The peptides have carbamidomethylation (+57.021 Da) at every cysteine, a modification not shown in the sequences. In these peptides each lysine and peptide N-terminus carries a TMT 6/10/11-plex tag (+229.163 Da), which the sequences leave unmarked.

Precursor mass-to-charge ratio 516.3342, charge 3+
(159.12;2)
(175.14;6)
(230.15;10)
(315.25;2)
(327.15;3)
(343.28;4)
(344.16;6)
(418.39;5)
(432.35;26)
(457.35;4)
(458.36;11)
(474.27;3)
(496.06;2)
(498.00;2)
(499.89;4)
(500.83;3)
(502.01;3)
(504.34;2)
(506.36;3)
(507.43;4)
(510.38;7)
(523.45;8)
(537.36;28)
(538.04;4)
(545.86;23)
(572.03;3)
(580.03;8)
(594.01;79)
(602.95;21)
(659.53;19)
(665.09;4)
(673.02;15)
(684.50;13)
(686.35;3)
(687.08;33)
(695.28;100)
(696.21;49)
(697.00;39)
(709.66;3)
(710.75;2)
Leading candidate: LYKPILWR
Estimated probability: 98%
PTMs: only the fixed ones | Molecular formula: C71[13C]8H125N15[15N]2O14 | Precursor error: +0.4 ppm | Matched intensity: 40% | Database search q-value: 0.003 | Protein match: Condensin-2 complex subunit G2 (NCAPG2, Q86XI2) | Species: Homo sapiens
Peak annotations:
(159.12;2) [immonium W]
(175.14;6) [y1]
(230.15;10) [none]
(315.25;2) [a1]
(327.15;3) [none]
(343.28;4) [none]
(344.16;6) [y2-NH3]
(418.39;5) [none]
(432.35;26) [b3²⁺]
(457.35;4) [y3-NH3]
(458.36;11) [none]
(474.27;3) [y3]
(496.06;2) [none]
(498.00;2) [none]
(499.89;4) [none]
(500.83;3) [none]
(502.01;3) [none]
(504.34;2) [none]
(506.36;3) [b2]
(507.43;4) [none]
(510.38;7) [none]
(523.45;8) [none]
(537.36;28) [b5²⁺]
(538.04;4) [none]
(545.86;23) [none]
(572.03;3) [none]
(580.03;8) [none]
(594.01;79) [b6²⁺]
(602.95;21) [y7²⁺]
(659.53;19) [none]
(665.09;4) [none]
(673.02;15) [none]
(684.50;13) [y5]
(686.35;3) [none]
(687.08;33) [b7²⁺]
(695.28;100) [none]
(696.21;49) [none]
(697.00;39) [none]
(709.66;3) [none]
(710.75;2) [none]

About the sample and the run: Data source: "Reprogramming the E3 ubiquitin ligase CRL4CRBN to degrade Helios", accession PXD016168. Material from Homo sapiens was analysed. The sample: run type: fraction series; strain: Jurkat; material: cells; health: T-cell acute lymphoblastic leukemia cell line; time: 4 hours; tmt channels: vehicle (DMSO) x3, ALV1 1 µM, ALV2 1 µM; fraction: 12. Peptides were produced with trypsin as the protease. The instrument was Orbitrap Fusion Lumos, and the fragmentation method was CID. The fragment scans are low resolution (about ±0.5 m/z).